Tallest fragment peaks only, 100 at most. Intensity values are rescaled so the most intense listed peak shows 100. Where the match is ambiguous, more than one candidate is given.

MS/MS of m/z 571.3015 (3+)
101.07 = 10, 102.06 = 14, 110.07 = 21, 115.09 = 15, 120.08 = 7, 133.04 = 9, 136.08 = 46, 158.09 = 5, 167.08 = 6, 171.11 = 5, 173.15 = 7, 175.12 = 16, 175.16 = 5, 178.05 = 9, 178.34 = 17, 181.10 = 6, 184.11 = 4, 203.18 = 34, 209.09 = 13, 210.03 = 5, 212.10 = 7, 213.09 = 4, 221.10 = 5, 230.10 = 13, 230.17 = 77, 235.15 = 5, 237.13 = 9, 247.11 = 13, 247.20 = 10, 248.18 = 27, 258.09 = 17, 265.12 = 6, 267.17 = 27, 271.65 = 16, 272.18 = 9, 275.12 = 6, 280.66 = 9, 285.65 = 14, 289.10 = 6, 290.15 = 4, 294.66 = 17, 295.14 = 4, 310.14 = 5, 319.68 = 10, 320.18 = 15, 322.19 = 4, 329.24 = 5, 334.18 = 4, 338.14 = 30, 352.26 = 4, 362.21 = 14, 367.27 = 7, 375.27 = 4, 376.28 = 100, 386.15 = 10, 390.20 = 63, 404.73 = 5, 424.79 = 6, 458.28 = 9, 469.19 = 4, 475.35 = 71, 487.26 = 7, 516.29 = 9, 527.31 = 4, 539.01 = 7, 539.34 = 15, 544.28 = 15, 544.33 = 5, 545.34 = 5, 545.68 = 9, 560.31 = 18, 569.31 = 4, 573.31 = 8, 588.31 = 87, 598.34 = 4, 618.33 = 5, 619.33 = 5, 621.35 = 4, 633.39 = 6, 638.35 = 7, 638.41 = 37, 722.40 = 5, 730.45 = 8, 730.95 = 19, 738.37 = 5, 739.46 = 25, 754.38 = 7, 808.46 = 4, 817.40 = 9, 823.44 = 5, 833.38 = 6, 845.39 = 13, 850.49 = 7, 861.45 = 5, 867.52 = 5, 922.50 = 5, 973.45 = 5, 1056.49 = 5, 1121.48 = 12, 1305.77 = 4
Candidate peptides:
1. [+229.1629]-C[+57.0215]PTPC[+57.0215]QTYVK[+229.1629] [very strong, 99%]
PTMs: a TMT 6/10/11-plex tag on the N-terminus, carbamidomethylation on C1, carbamidomethylation on C5 and a TMT 6/10/11-plex tag on K10 | Precursor error: -0.7 ppm | Explained intensity: 46% | Cleavages seen: 8 of 9 | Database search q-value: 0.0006 | Order not shown by the fragments: P4-C5
What each peak is:
- 376.28: y1
- 475.35: y2
- 638.41: y3
- 739.46: y4
- 867.52: y5
- 390.20: b1
- 487.26: b2
- 588.31: b3
- 845.39: b5
- 973.45: b6
- 850.49: y5-NH3
- 1056.49: b7-H2O
- 362.21: a1
- 560.31: a3
- 817.40: a5
- 386.15: internal PC[+57.0215]Q
- 101.07: immonium Q
- 133.04: immonium C(cam)
- 136.08: immonium Y
- 230.17: cleaved tag

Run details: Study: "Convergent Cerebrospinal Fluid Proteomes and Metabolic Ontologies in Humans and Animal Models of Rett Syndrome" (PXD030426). The study covers Homo sapiens and Rattus norvegicus. Digestion protease: trypsin. For these measurements the instrument was Orbitrap Fusion Lumos and fragmentation was done by HCD.